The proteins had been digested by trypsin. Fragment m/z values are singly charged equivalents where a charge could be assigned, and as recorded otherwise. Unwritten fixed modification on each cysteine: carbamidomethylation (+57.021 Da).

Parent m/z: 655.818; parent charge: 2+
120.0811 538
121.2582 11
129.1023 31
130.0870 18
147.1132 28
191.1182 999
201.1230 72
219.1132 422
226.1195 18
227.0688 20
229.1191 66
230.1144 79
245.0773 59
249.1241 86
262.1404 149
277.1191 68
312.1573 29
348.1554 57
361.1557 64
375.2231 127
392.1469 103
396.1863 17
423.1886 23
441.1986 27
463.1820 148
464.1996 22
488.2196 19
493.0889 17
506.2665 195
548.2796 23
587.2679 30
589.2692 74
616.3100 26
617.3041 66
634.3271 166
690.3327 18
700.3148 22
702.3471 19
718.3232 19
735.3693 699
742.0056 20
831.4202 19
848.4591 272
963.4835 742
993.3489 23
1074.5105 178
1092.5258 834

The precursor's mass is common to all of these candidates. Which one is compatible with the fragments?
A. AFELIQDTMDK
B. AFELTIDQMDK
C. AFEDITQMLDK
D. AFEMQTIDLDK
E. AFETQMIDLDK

Best fit: C
The matched b and y ions number 6 for A, 6 for B, 12 for C, 7 for D and 7 for E.

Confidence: confident, 99%
Fragment matches: Imm-F = 120.0811; y_1-H2O = 129.1023; y_1-NH3 = 130.0870; y_1 = 147.1132; a_2 = 191.1182; int. DI-CO = 201.1230; b_2 = 219.1132; int. ED-H2O = 227.0688; int. DI = 229.1191; int. TQ = 230.1144; int. ED = 245.0773; int. FE-CO = 249.1241; y_2 = 262.1404; int. FE = 277.1191; b_3 = 348.1554; int. TQM = 361.1557; y_3 = 375.2231; int. FED = 392.1469; b_4 = 463.1820; int. QMLD = 488.2196; y_4 = 506.2665; y_5-H2O = 616.3100; y_5-NH3 = 617.3041; y_5 = 634.3271; y_6 = 735.3693; y_7-NH3 = 831.4202; y_7 = 848.4591; y_8 = 963.4835; y_9-H2O = 1074.5105; y_9 = 1092.5258